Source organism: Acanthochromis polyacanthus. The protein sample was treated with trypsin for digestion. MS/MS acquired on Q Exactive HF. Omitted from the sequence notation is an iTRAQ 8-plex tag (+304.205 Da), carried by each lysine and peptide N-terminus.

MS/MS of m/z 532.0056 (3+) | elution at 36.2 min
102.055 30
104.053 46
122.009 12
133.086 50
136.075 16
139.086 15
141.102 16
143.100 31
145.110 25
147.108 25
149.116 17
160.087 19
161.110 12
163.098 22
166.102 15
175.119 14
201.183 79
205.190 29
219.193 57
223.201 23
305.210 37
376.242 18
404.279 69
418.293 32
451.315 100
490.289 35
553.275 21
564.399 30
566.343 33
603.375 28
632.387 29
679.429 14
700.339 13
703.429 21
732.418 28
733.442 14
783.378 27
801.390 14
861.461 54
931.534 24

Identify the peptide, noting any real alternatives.
* VLDALDVIK	firm

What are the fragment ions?
451.315 [y1 +K]; 564.399 [y2 +I]; 404.279 [b1 +V]; 632.387 [b3 +LD]; 703.429 [b4 +A]; 931.534 [b6 +LD]; 305.210 [whole tag]

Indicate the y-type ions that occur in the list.
y1 and y2.

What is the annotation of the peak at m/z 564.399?
At m/z 564.399: y2, corresponding to the last 2 residues (IK), charge 1+.